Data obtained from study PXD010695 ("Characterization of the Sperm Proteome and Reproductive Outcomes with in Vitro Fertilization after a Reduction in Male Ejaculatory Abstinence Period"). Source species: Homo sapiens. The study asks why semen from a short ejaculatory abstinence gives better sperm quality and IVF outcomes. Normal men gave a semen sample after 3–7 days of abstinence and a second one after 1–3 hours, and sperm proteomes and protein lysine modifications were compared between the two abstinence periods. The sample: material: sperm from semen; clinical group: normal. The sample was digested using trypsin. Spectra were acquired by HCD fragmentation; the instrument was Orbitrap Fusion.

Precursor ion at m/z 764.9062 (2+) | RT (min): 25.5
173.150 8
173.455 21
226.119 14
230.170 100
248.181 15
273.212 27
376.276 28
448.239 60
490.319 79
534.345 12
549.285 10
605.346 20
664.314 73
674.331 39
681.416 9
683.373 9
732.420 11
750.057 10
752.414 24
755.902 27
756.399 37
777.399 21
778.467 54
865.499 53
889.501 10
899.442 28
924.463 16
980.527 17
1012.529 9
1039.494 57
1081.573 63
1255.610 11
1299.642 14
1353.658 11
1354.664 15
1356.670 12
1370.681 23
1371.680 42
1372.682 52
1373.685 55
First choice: (+229.16)-W(+31.99)TDLFDNK(+229.16) (high, 90%)
Modifications: a TMT 6/10/11-plex tag on the N-terminus, dioxidation on W1 and a TMT 6/10/11-plex tag on K8
Formula: C64[13C]8H107N13[15N]2O21
Theoretical neutral mass: 1527.7975 Da
Error: +0.2 ppm
Share of listed intensity explained: 57%
Backbone bonds with an ion: 7 of 7
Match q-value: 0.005
From protein: Tripeptidyl-peptidase 2 (TPP2, P29144)
Location: 1173-1180
Protein's organism: Homo sapiens
Precursor neutral mass: 1527.798 Da
Assignments: 376.276 = y1, 490.319 = y2, 605.346 = y3, 752.414 = y4, 865.499 = y5, 980.527 = y6, 1081.573 = y7, 448.239 = b1, 549.285 = b2, 664.314 = b3, 777.399 = b4, 924.463 = b5, 1039.494 = b6, 755.902 = prec-H2O++, 756.399 = prec-NH3++, 230.170 = tag ion